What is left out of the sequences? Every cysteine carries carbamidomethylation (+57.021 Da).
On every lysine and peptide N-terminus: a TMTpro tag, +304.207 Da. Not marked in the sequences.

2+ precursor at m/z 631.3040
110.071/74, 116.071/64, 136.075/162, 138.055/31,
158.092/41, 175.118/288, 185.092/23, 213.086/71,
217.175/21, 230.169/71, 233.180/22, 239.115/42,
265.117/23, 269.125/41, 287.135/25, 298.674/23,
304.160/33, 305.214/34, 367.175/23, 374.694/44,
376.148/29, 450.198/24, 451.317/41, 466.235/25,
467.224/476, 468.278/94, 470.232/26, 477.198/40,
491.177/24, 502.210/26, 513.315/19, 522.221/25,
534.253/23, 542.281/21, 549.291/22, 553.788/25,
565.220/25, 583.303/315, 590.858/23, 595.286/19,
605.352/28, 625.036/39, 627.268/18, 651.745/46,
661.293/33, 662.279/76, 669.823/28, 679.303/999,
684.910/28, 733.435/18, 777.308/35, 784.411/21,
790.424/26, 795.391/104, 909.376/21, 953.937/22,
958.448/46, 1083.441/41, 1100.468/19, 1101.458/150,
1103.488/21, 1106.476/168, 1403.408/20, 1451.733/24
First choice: YDPDYER (98%)
PTMs: only the fixed ones | Elemental formula: C50[13C]7H81N11[15N]2O19 | Monoisotopic mass: 1260.5947 Da | Explained intensity: 66% | Bond coverage: 5 of 6 | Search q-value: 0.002 | Organism: Homo sapiens | Order not shown by the fragments: P3-D4
Identified fragments:
- 136.075: Y immonium
- 158.092: y1-NH3
- 175.118: y1
- 185.092: int DP-CO
- 213.086: int DP
- 287.135: y2-NH3
- 304.160: y2
- 305.214: intact tag
- 376.148: int PDY
- 450.198: y3-NH3
- 467.224: y3
- 468.278: b1
- 491.177: int DPDY
- 565.220: y4-NH3
- 583.303: b2
- 661.293: y5-H2O
- 662.279: y5-NH3
- 679.303: y5
- 777.308: y6-NH3
- 795.391: b4
- 958.448: b5

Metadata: Species sampled: Homo sapiens. Sample conditions: run type: fraction series; material: spinal cord tissue; extract: high-pH reversed-phase peptide fraction; fraction: 23. enzyme=trypsin. Fragmentation by HCD; spectra measured on Orbitrap Astral.